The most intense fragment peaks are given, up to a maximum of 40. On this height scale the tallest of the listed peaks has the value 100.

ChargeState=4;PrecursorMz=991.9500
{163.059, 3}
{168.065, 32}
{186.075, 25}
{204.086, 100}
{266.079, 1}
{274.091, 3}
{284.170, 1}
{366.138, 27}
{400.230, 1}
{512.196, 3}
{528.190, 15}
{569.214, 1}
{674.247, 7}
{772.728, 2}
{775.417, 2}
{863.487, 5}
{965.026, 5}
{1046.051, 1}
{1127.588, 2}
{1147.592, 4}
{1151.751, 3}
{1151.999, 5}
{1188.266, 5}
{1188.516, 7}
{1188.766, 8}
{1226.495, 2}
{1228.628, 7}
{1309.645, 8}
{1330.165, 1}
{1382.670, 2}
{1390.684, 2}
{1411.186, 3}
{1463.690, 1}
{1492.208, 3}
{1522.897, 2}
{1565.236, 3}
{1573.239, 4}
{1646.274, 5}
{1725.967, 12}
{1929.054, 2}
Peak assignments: none made
Shortlist: unknown

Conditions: Proteolysis was carried out with trypsin. The spectra were recorded with HCD fragmentation.